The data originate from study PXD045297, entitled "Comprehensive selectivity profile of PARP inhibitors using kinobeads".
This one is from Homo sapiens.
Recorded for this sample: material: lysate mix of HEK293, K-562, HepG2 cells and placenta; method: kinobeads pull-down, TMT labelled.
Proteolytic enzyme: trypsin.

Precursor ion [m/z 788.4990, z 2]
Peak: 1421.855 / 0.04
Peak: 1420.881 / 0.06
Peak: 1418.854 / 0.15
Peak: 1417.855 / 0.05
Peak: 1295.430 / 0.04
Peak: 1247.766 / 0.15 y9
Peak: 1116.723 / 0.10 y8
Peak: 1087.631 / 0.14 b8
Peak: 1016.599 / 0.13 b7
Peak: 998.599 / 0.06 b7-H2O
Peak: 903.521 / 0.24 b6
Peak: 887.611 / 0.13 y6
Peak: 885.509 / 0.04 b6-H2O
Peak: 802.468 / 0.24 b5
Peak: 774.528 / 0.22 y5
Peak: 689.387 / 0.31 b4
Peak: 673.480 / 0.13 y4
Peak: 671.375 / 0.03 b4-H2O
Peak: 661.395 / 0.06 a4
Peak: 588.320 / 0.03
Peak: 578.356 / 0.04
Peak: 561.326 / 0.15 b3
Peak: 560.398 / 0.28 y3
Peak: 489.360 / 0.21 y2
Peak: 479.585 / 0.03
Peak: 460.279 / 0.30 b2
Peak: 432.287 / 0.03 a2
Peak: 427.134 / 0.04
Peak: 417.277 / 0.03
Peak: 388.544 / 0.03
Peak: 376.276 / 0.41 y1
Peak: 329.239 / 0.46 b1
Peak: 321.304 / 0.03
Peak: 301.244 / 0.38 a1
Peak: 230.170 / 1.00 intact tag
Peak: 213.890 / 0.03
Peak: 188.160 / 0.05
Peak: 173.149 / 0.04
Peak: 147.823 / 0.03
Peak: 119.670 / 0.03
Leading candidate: (tmt)-VMTQLTLALK(tmt) (prob. 99%)
Elemental formula: C66[13C]8H132N14[15N]2O18S; Calculated monoisotopic mass: 1574.9835 Da; Intensity explained: 87%; Bond coverage: 9 of 9; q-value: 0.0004; Protein match: Serine/threonine-protein kinase Nek2 (NEK2, P51955); Taxon: Homo sapiens; Residues the ladder does not order: none